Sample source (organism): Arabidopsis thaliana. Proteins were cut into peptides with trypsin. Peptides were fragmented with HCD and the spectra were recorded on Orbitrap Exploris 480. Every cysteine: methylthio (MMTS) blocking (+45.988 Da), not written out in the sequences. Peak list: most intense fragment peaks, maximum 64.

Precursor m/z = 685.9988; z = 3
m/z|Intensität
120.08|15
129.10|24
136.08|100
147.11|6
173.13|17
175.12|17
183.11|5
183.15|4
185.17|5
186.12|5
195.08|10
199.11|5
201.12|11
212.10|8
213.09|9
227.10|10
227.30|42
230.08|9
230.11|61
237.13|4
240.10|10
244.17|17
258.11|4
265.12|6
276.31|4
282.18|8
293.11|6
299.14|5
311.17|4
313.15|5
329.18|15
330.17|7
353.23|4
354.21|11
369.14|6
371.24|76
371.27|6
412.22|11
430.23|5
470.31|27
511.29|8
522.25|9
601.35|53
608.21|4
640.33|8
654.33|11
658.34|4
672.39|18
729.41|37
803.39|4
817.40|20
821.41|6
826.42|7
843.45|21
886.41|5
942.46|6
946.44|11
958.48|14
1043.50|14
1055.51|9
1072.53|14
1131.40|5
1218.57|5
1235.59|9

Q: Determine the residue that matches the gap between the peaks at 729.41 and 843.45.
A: The residue matching the gap of 114.04 is asparagine (N), residue mass 114.04.

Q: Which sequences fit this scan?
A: TQVTVEYYNDNGAMVPVR (prob. 0.99)

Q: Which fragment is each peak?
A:
imm Y 136.08
y_3 371.24
b_2 230.11
y_5 601.35
y_7 729.41
y_4 470.31
y_8 843.45
y_6 672.39
int VT-CO 173.13
y_1 175.12
b_3 329.18
y_9 958.48
y_10 1072.53
int VT 201.12
y_3-NH3 354.21
b_4-H2O 412.22
int ND 230.08
y_10-NH3 1055.51
b_2-NH3 213.09
y_11 1235.59
b_2-H2O 212.10
b_6-H2O 640.33
b_5-H2O 511.29
y_8-NH3 826.42
int TVE 330.17
int EY 293.11
b_7 821.41
int EY-CO 265.12
int VT-H2O 183.11
y_3++ 186.12
y_11-NH3 1218.57
b_4 430.23
y_3-H2O 353.23
b_7-H2O 803.39
b_3-H2O 311.17

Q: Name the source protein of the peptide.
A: S-adenosylmethionine synthase 2 (SAM2, P17562), residues 170 to 187 (shared; other genes: 2).

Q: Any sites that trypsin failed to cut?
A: Count: 0.